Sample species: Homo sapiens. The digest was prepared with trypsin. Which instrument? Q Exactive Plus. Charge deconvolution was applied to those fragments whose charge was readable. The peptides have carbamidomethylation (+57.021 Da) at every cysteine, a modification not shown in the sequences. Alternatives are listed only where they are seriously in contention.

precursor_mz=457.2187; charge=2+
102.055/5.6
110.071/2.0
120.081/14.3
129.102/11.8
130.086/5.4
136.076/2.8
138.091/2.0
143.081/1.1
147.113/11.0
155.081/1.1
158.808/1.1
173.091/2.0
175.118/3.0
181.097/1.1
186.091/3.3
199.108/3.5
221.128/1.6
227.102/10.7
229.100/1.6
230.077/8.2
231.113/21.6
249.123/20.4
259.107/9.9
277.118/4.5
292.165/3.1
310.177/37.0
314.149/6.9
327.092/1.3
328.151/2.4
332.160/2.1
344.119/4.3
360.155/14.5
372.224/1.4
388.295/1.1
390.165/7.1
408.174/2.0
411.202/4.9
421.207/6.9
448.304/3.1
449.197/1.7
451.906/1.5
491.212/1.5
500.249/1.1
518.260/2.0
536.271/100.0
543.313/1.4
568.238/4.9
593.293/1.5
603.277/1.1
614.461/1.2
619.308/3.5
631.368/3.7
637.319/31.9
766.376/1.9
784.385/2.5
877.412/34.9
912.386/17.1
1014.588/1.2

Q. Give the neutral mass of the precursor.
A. The neutral mass is 912.423 Da, from (m/z − 1.00728) × 2.

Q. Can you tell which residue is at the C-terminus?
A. That is lysine (K).

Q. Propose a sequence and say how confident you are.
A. EFTPEYK [0.99]

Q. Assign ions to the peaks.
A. a1 = 102.055; immonium F = 120.081; y1-H2O = 129.102; y1-NH3 = 130.086; immonium Y = 136.076; y1 = 147.113; int. TP-H2O = 181.097; int. TP = 199.108; int. PE = 227.102; a2 = 249.123; b2-H2O = 259.107; b2 = 277.118; y2-H2O = 292.165; y2 = 310.177; int. TPE = 328.151; b3-H2O = 360.155; int. PEY = 390.165; y3-H2O = 421.207; int. TPEY = 491.212; y4-H2O = 518.260; y4 = 536.271; y5-H2O = 619.308; y5 = 637.319; y6-H2O = 766.376; y6 = 784.385

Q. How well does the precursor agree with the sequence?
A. The theoretical m/z is 457.2187, which gives an error of -0.1 ppm.